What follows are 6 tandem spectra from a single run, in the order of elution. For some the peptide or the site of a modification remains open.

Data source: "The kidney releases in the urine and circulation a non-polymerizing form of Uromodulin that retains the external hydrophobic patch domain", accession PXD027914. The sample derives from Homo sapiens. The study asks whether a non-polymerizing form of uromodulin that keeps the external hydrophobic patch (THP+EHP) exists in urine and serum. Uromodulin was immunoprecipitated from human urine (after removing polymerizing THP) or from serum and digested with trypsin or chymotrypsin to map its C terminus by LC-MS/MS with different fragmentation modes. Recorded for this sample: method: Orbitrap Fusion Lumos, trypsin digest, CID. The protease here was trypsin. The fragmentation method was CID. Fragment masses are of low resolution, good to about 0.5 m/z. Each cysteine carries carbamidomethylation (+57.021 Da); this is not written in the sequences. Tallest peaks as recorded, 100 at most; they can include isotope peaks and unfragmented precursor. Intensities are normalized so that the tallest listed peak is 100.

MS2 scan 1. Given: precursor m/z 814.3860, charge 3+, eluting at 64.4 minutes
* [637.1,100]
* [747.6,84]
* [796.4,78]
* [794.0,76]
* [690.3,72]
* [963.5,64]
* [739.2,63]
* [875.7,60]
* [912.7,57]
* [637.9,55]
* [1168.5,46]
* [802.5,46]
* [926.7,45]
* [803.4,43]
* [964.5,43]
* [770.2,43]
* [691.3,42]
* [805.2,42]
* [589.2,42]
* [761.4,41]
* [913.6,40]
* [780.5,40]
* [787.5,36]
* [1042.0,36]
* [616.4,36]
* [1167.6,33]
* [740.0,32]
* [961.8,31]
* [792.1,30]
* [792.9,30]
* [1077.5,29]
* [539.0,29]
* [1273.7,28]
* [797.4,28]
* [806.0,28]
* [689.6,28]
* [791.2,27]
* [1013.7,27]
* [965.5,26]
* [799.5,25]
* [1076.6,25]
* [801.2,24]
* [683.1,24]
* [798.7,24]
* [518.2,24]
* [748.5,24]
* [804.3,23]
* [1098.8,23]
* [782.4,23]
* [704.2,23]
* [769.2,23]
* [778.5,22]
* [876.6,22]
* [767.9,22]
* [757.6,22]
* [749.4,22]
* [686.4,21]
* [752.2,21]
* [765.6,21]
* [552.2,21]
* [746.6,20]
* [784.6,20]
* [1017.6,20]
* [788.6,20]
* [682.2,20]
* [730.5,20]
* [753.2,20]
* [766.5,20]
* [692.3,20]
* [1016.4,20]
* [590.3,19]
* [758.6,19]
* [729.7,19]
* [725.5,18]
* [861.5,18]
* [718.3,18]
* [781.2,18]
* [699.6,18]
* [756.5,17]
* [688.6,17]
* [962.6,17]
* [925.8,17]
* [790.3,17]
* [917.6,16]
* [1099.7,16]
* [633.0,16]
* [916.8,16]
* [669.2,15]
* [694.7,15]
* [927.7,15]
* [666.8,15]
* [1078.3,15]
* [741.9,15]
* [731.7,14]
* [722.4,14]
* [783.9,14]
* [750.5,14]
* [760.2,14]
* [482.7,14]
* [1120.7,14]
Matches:
1) AKESAEPM(+15.99)SGYPVICITACNPK as its M+2 isotope, 95%
Chemical formula: C103H167N27O35S3
Theoretical neutral mass: 2438.1280 Da
Share of listed intensity explained: 30%
Marked peaks: 637.1 (y11(2+)), 690.3 (y6), 963.5 (y8), 739.2 (b14(2+)), 875.7 (b16(2+)), 912.7 (y16(2+)), 803.4 (y7), 964.5 (y8+i), 691.3 (y6+i), 589.2 (y5), 616.4 (b6), 1167.6 (b11), 961.8 (b18(2+)), 1076.6 (y9), 518.2 (y4), 804.3 (y7+i), 682.2 (b13(2+)), 590.3 (y5+i), 718.3 (y12(2+)), 790.3 (y14(2+) or y21(3+)), 633.0 (b12(2+)), 1120.7 (y20(2+))

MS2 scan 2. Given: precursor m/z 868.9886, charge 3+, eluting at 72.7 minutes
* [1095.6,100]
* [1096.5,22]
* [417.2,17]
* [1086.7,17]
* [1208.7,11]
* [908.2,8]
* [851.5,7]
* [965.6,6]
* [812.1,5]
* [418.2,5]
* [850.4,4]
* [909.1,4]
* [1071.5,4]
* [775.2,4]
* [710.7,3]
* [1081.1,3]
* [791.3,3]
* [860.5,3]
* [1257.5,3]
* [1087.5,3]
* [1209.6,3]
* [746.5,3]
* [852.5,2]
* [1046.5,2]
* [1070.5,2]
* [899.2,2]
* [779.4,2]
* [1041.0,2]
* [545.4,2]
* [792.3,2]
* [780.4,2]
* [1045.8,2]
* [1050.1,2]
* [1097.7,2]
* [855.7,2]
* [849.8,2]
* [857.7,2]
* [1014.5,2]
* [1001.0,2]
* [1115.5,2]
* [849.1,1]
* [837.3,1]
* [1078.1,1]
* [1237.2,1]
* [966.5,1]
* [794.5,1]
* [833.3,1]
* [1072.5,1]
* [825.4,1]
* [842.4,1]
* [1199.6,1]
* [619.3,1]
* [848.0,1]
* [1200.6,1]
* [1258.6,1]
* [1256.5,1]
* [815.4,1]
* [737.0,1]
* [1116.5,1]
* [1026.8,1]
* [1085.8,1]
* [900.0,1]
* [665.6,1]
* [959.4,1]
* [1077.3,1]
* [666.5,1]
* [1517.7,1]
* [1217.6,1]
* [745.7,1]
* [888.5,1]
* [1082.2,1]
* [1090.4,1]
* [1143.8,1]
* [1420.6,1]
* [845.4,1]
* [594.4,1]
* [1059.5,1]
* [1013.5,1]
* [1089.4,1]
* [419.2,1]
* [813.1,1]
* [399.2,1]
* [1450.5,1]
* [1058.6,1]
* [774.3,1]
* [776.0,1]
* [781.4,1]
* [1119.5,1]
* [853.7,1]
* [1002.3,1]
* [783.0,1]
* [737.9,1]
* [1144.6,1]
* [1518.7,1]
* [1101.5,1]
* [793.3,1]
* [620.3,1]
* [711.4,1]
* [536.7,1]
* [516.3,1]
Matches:
1) GDGWHCECSPGSCGPGLDCVPEGD, 90%
Chemical formula: C103H149N31O41S4
Theoretical neutral mass: 2603.9410 Da
Share of listed intensity explained: 51%
Specificity: one end was not made by the enzyme
Marked peaks: 1095.6 (y20(2+)), 417.2 (y4), 1086.7 (y20-18(2+) or b20-17(2+)), 908.2 (b17(2+)), 851.5 (b16(2+)), 965.6 (b18(2+)), 418.2 (y4+i), 791.3 (y7), 1257.5 (y12-18), 545.4 (b9(2+)), 792.3 (y7+i), 1258.6 (y12-18+i)

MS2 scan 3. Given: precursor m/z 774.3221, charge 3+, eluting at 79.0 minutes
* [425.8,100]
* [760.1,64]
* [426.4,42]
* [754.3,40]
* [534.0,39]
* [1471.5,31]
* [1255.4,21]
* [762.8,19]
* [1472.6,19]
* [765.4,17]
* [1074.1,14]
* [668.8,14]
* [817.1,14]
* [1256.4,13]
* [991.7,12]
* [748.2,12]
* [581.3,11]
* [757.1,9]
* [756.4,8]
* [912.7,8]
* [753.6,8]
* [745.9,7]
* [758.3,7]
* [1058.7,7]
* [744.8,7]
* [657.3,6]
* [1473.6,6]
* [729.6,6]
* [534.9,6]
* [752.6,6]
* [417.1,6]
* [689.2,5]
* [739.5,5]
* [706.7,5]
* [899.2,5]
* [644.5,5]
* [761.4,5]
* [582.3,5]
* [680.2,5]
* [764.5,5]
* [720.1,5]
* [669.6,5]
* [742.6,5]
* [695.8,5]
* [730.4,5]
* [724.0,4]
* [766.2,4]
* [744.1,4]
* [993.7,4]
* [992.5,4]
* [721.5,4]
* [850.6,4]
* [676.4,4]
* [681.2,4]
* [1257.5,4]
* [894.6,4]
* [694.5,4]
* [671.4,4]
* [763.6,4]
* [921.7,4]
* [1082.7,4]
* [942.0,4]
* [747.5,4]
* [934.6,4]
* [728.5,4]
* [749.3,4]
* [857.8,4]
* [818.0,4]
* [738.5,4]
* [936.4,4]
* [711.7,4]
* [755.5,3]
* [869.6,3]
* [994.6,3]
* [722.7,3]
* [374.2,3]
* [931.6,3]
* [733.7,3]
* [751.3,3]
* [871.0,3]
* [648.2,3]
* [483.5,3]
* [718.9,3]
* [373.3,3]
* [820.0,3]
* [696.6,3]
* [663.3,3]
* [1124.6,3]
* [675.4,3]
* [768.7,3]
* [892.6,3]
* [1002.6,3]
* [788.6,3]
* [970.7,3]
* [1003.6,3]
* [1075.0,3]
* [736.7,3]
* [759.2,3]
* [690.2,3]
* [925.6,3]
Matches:
1) STEYGEGYACDTDLRGWYR and a sodium ion in place of a proton (+21.982 Da), position not fixed by the fragments, 90%
Marked peaks: 425.8 (y6(2+)), 534.0 (y8(2+)), 1471.5 (b13), 1255.4 (b11), 1472.6 (b13+i), 1074.1 (b18(2+)), 817.1 (y13(2+)), 1256.4 (b11+i), 991.7 (y16(2+)), 581.3 (y4), 689.2 (b6), 582.3 (y4+i), 850.6 (y6), 690.2 (b6+i)

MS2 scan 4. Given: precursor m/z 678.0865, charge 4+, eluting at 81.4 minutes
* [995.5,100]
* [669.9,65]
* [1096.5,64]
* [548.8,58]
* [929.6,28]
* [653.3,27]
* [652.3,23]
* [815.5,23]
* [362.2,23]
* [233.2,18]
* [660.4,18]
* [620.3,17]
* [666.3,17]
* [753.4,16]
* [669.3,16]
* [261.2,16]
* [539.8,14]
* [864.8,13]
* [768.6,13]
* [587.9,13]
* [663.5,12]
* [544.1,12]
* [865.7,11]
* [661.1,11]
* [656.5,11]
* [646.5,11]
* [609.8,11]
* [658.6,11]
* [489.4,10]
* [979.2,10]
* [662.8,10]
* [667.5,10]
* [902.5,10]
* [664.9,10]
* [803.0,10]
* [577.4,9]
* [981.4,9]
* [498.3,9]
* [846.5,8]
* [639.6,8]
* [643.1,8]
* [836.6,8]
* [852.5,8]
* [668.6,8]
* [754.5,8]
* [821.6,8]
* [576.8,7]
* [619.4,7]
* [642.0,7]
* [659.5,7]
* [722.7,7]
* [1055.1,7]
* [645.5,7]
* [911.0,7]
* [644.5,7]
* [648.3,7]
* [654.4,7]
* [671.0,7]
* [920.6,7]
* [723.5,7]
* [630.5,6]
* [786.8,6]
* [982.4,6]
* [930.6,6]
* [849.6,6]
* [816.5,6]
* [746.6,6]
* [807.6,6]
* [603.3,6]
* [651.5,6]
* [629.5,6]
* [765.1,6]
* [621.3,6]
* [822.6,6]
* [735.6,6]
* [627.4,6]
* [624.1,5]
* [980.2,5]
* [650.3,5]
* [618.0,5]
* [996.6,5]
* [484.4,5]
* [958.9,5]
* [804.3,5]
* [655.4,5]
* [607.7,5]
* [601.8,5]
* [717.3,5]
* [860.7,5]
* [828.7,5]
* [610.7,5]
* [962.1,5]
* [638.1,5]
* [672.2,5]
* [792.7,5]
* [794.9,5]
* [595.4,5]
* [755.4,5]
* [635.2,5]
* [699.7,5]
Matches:
1) HRQGPVN(+0.98)LLSDPEQGVEVTGQYER, 60%
2) HRQ(+0.98)GPVNLLSDPEQGVEVTGQYER, 15%
3) HRQGPVNLLSDPEQ(+0.98)GVEVTGQYER, 10%
These differ only in where the modification sits.
Marked peaks for the leading candidate: 929.6 (b17(2+)), 653.3 (b18(3+)), 652.3 (y5), 815.5 (b15(2+)), 753.4 (y6), 864.8 (b16(2+)), 544.1 (b15(3+)), 609.8 (b11(2+)), 658.6 (b12(2+)), 979.2 (b18(2+)), 803.0 (b22(3+)), 981.4 (y8), 852.5 (y7), 754.5 (y6+i), 982.4 (y8+i), 595.4 (y4)

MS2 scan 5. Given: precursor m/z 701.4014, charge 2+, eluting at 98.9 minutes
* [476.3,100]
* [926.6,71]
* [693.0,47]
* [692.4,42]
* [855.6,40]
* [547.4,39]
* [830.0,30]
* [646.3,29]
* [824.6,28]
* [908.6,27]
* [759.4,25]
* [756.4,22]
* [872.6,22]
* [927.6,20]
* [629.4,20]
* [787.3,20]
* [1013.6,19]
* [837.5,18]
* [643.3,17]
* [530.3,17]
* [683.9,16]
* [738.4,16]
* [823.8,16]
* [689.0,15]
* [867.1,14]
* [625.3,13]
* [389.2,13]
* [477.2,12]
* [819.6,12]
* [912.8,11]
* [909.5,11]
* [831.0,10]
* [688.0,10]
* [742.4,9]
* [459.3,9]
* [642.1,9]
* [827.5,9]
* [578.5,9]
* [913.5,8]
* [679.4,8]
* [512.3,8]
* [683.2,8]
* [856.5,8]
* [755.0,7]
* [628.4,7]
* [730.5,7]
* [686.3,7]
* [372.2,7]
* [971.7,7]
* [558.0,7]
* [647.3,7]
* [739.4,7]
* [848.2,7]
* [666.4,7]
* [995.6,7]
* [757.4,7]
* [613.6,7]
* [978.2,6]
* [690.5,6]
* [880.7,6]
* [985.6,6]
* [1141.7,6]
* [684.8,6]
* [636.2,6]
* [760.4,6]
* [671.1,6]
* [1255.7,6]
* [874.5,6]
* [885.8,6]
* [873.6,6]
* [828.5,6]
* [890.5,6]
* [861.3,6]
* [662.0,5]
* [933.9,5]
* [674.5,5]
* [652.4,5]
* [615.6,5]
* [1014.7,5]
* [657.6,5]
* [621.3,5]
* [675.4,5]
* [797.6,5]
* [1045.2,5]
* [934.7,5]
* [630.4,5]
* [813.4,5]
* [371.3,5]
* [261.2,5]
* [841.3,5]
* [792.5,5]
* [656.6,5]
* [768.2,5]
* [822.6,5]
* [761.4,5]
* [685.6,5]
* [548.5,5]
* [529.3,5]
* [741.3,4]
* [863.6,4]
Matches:
1) SESLLLLVASQNK, 99%
Chemical formula: C61H108N16O21
Theoretical neutral mass: 1400.7875 Da
Share of listed intensity explained: 58%
Specificity: one end was not made by the enzyme
Marked peaks: 476.3 (y4), 926.6 (b9), 692.4 (prec-18(2+)), 855.6 (b8), 547.4 (y5), 646.3 (y6), 908.6 (b9-18), 759.4 (y7), 756.4 (b7), 872.6 (y8), 927.6 (b9+i), 629.4 (y6-17), 1013.6 (b10), 837.5 (b8-18), 643.3 (b6), 530.3 (b5), 738.4 (b7-18), 625.3 (b6-18), 389.2 (y3), 477.2 (y4+i), 909.5 (b9-18+i), 459.3 (y4-17), 827.5 (a8), 512.3 (b5-18), 856.5 (b8+i), 628.4 (y6-18), 372.2 (y3-17), 647.3 (y6+i), 739.4 (b7-18+i), 995.6 (b10-18), 757.4 (b7+i), 1141.7 (b11), 760.4 (y7+i), 1255.7 (b12), 873.6 (y8+i), 1014.7 (b10+i), 630.4 (y6-17+i), 261.2 (y2), 548.5 (y5+i), 529.3 (y5-18)

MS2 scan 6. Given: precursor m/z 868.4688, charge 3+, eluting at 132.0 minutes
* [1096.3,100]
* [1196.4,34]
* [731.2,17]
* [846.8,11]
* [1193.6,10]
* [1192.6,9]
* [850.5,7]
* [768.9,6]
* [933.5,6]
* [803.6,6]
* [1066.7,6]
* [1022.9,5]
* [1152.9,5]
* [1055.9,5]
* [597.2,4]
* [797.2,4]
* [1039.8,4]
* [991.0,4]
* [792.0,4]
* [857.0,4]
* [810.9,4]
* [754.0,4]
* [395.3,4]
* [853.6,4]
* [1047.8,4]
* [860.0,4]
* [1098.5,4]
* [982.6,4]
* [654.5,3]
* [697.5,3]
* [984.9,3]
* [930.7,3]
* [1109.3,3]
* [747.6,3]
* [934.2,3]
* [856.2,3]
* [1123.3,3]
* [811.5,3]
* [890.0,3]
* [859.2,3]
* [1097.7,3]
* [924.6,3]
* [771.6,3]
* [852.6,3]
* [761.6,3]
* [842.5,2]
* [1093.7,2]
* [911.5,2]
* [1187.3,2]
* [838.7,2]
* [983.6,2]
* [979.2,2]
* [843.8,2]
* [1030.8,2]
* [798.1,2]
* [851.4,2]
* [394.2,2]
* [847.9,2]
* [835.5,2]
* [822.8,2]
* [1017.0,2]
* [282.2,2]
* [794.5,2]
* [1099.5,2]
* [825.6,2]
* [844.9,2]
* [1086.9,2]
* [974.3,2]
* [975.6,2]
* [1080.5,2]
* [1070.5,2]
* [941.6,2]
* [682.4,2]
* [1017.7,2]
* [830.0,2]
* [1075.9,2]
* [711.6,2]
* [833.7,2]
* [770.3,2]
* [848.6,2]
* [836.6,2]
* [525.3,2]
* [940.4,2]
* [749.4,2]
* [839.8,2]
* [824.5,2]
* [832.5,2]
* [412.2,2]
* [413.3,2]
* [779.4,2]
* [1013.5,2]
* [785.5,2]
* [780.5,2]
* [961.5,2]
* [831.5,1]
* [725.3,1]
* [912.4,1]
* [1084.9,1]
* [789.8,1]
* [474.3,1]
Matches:
1) VLSLPLN(+0.98)SSAVVN(+0.98)CSVHGLPTPALR, 95%
Chemical formula: C114H191N31O36S
Theoretical neutral mass: 2602.3789 Da
Share of listed intensity explained: 43%
Marked peaks: 1096.3 (y21(2+)), 1196.4 (y23(2+)), 731.2 (y21(3+)), 846.8 (y16(2+)), 933.5 (y18(2+)), 991.0 (y19(2+)), 395.3 (b4-18), 890.0 (y17(2+)), 761.6 (y14(2+)), 282.2 (b3-18), 825.6 (b8)